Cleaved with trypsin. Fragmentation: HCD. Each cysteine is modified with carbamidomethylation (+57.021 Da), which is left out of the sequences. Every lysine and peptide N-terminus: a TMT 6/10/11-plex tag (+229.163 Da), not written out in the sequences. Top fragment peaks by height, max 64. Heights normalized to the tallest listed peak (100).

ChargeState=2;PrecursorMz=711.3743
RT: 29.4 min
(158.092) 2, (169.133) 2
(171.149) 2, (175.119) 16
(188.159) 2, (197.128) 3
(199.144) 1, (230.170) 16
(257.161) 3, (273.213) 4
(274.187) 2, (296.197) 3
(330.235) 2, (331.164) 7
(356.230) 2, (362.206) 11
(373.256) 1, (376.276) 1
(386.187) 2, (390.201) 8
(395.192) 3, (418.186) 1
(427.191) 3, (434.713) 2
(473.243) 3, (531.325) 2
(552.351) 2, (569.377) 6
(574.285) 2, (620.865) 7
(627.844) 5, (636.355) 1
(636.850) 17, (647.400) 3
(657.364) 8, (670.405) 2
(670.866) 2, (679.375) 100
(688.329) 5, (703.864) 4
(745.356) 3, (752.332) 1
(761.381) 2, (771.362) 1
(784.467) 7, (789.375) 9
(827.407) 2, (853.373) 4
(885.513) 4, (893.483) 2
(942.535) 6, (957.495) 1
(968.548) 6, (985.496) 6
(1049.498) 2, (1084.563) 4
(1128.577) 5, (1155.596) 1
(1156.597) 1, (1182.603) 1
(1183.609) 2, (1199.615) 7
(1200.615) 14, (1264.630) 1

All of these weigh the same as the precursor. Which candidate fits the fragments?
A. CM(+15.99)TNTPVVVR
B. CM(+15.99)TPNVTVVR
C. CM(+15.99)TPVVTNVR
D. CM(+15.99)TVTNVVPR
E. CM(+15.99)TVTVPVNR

A, peptide CM(+15.99)TNTPVVVR. b and y ions with a match: 10 for A, 7 for B, 5 for C, 4 for D and 4 for E.

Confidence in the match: 99%
Explained peaks: 158.092 [y1-NH3], 175.119 [y1], 230.170 [cleaved tag], 257.161 [y2-NH3], 274.187 [y2], 356.230 [y3-NH3], 362.206 [a1], 373.256 [y3], 390.201 [b1], 552.351 [y5-NH3], 569.377 [y5], 574.285 [b3-CH4SO], 679.375 [parent-CH4SO(2+)], 688.329 [b4-CH4SO], 752.332 [b4], 784.467 [y7], 789.375 [b5-CH4SO], 853.373 [b5], 885.513 [y8], 968.548 [y9-CH4SO], 985.496 [b7-CH4SO], 1049.498 [b7], 1084.563 [b8-CH4SO]